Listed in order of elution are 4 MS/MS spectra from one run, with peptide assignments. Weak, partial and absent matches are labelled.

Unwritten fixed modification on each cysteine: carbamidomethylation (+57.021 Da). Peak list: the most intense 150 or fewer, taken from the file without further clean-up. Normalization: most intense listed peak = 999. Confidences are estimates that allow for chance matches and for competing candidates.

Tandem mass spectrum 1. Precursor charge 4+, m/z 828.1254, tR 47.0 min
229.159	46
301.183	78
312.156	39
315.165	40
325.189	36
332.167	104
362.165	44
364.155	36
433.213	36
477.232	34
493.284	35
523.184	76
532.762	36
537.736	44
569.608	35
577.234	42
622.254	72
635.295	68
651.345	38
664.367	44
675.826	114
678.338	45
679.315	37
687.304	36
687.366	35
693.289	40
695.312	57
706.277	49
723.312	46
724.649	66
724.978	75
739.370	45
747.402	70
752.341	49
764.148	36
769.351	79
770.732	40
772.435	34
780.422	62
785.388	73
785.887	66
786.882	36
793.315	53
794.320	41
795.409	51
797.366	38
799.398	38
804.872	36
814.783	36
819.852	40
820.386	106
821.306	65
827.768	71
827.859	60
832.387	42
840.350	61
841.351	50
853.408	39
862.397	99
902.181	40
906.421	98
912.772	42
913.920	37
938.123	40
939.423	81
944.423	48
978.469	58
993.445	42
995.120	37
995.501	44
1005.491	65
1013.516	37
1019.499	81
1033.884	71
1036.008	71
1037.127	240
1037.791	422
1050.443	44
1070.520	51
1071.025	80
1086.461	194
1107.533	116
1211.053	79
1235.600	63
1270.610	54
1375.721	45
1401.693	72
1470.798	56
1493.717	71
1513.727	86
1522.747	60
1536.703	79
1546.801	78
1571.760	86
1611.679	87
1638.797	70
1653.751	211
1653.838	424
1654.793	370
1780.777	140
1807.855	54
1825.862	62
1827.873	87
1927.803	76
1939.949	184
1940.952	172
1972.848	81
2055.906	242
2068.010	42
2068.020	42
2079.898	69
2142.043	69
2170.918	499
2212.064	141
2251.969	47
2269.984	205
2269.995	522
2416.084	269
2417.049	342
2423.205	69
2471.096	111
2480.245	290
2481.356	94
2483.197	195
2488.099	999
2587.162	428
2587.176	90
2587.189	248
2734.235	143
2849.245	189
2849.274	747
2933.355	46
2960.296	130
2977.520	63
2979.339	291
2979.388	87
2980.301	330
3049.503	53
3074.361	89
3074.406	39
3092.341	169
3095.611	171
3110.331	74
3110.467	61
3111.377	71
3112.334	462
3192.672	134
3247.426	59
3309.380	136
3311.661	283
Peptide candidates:
* TVMEN(deam)FVAFVDKCCAADDKEACFAVEGPK 90%
Error: +6.8 ppm
Backbone bonds with an ion: 18 of 28
Protein match: Albumin (ALB, P02769)
Protein positions: 569-597
Fragment matches: 2488.10 (y22), 2170.92 (y19), 2587.16 (y23), 2417.05 (y21), 2055.91 (y18), 1037.13 (y27³⁺), 2269.98 (y20), 2849.25 (y25), 3092.34 (y27-NH3), 2734.24 (y24), 2960.30 (y26-H2O), 1107.53 (y10), 675.83 (y12²⁺), 2471.10 (y22-NH3), 332.17 (b3), 1536.70 (y14), 301.18 (y3), 523.18 (int MEN(deam)F), 1927.80 (y17), 747.40 (y7), 1235.60 (y11), 978.47 (y9), 695.31 (a6), 706.28 (b6-NH3), 2251.97 (y20-H2O), 723.31 (b6), 993.45 (y26³⁺)

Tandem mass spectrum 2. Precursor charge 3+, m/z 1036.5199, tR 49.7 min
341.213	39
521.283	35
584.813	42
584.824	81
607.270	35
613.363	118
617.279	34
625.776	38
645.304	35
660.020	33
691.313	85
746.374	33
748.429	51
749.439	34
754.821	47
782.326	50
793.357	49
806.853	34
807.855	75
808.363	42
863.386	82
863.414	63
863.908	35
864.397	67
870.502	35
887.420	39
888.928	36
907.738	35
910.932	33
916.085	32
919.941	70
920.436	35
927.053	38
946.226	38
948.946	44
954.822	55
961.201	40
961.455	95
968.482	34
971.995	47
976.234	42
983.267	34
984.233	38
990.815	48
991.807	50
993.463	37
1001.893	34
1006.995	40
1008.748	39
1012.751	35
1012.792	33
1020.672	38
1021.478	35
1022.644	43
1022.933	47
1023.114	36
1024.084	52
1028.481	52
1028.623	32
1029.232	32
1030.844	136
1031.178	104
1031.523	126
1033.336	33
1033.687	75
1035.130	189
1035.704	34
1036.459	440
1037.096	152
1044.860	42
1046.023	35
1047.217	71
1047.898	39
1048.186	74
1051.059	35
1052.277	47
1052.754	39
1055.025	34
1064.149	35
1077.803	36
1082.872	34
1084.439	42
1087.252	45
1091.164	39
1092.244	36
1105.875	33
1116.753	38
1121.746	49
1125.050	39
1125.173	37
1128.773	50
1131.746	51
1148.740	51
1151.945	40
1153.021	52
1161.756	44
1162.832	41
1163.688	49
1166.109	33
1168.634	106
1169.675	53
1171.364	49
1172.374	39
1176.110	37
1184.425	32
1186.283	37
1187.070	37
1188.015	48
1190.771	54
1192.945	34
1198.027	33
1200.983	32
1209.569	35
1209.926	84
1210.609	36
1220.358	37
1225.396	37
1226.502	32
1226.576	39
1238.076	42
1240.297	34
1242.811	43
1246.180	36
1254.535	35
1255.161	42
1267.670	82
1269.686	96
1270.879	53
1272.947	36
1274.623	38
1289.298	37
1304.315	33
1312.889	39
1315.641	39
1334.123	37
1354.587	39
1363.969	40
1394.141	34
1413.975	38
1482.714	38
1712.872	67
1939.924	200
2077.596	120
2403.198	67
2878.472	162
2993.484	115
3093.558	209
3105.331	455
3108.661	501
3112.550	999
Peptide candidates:
* NN(deam)GGGHFNHTLFWEILTPGGSKEPVGNVK 45%
* N(deam)NGGGHFNHTLFWEILTPGGSKEPVGNVK 10%
Fragment matches, assuming the first: 1939.92 (b17), 2878.47 (y27), 1030.84 (p-NH3³⁺), 613.36 (y6), 2993.48 (y28), 1168.63 (y12), 1031.18 (p-NH3³⁺ isotope), 1269.69 (y13), 961.46 (b17-H2O²⁺), 863.39 (b15²⁺), 584.82 (y12²⁺), 919.94 (b16²⁺), 748.43 (y15²⁺), 870.50 (y8), 920.44 (b16²⁺ isotope), 806.85 (b14²⁺), 910.93 (b16-H2O²⁺)

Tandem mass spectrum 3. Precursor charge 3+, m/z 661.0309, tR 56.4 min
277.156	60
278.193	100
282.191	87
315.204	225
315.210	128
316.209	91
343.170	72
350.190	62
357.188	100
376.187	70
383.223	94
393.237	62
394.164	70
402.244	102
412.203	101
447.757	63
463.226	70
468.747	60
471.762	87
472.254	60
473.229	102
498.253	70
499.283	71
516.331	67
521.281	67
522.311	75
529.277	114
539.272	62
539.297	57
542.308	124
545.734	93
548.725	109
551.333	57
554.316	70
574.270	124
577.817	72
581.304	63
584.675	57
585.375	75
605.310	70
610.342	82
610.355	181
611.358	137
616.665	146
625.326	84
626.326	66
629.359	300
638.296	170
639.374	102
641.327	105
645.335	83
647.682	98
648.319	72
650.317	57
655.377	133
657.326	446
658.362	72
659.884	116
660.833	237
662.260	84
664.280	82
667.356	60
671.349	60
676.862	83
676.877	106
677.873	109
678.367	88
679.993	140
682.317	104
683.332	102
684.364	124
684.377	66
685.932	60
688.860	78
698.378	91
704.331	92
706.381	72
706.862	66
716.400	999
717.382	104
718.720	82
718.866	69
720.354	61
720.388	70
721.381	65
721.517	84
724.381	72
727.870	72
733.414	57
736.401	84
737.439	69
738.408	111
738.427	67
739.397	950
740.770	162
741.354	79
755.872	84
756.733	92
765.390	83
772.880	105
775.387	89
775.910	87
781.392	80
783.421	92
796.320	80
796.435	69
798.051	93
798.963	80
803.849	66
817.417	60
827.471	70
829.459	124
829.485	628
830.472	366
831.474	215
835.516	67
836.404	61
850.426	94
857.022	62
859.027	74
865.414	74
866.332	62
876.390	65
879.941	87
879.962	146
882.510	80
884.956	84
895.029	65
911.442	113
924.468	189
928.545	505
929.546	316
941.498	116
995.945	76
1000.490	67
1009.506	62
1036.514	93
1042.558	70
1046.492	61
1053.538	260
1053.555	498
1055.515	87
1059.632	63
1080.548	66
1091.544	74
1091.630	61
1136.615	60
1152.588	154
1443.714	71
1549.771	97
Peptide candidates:
* SPAQILQ(deam)WQVLSNTVPAK 65%
* SPAQ(deam)ILQWQVLSNTVPAK 20%
Protein match: Kappa-casein (CSN3, P02668)
Protein positions: 90-107
Fragment matches, assuming the first: 716.40 (y7), 739.40 (b7), 829.49 (y8), 928.55 (y9), 929.55 (y9 isotope), 629.36 (y6), 1053.54 (b9), 315.20 (y3), 610.36 (b6), 1152.59 (b10), 611.36 (b6 isotope), 1549.77 (b14-H2O), 1036.51 (b9-NH3), 316.21 (y3 isotope), 698.38 (y7-H2O), 721.38 (b7-H2O), 350.19 (y7-NH3²⁺)

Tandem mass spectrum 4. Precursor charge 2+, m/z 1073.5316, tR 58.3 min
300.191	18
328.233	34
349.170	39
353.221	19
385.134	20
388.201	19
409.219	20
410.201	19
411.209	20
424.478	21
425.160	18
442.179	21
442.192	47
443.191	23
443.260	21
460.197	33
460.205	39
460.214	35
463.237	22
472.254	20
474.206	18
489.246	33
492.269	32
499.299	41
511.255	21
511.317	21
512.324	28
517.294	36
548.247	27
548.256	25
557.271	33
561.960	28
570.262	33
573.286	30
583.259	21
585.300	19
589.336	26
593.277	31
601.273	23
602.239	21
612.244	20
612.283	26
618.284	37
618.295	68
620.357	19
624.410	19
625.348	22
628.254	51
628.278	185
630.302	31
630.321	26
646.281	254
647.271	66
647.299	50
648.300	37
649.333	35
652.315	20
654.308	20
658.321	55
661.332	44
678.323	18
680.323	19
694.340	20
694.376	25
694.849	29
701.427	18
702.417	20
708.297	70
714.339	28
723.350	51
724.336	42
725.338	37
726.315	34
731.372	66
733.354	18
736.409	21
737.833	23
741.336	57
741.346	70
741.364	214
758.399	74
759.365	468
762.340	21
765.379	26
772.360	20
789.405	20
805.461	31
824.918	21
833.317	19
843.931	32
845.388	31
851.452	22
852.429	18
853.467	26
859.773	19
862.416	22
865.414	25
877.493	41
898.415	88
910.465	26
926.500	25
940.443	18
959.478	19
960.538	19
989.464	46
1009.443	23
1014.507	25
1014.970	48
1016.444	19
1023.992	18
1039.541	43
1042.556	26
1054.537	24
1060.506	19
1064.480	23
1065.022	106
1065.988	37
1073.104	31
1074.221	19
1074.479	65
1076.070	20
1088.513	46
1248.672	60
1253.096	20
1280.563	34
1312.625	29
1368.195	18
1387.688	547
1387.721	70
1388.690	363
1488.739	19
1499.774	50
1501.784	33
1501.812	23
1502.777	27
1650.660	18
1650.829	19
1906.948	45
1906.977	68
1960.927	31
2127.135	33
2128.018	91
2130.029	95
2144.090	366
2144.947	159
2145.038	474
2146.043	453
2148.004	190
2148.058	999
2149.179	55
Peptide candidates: no confident match

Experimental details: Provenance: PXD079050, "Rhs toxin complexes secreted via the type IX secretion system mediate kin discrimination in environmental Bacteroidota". The biological source of the sample is Chryseobacterium nematophagum. Conditions of this sample: material: culture supernatant (secreted proteins); time: overnight culture; extract: TCA precipitation. The protease used was trypsin. The data come from timsTOF HT.